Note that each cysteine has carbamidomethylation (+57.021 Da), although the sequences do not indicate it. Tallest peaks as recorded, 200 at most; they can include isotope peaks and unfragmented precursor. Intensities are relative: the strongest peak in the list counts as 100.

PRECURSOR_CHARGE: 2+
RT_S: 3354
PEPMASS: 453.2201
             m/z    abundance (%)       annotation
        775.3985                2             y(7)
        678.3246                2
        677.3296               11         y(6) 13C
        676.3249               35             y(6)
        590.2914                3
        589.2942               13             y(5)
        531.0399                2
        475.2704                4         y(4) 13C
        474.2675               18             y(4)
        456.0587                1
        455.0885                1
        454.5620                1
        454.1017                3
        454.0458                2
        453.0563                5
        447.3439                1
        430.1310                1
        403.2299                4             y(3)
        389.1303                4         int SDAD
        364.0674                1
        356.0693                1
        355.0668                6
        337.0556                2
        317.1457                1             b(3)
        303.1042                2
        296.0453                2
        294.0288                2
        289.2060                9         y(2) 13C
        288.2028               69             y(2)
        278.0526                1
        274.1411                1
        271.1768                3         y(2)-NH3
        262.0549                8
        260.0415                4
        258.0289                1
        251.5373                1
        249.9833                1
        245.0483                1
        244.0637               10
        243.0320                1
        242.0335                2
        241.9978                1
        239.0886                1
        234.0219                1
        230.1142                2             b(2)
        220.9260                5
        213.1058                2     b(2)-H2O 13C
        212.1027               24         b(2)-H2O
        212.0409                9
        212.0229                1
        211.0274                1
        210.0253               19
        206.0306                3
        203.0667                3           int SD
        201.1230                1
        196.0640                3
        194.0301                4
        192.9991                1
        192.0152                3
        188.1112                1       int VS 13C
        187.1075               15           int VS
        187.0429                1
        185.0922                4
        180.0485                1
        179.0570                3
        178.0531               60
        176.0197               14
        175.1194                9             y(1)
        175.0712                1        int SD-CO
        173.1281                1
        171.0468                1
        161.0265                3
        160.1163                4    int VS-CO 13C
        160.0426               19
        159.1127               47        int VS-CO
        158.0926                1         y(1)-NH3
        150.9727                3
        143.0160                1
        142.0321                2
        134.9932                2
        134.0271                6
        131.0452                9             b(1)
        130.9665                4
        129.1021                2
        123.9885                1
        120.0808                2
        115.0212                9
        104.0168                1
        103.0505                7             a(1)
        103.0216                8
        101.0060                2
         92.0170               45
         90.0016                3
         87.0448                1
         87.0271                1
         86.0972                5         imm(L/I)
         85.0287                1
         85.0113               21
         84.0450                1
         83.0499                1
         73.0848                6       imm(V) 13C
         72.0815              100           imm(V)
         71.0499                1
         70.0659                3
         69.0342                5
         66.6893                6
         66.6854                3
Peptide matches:
1. (carb)-SVSDADIR (confidence 0.90)
Modified residues: carbamylation on the N-terminus | Calculated mass: 904.4250 Da | Mass error: +0.7 ppm

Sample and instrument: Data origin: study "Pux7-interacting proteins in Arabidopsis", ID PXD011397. Sample from Arabidopsis thaliana. Liquid-grown seedlings; GFP-Trap immunoprecipitation, glycine elution; urea denaturation, reduction, chloroacetamide alkylation, trypsin digestion, C18 tip desalting; nanoLC C18 2 h gradient, Q Exactive Plus positive ESI, data-dependent top-10 HCD. Recorded for this sample: material: seedlings; medium: liquid GM medium; extract: GFP-Trap pull-down eluate. Protease used: trypsin. Dissociation method: HCD.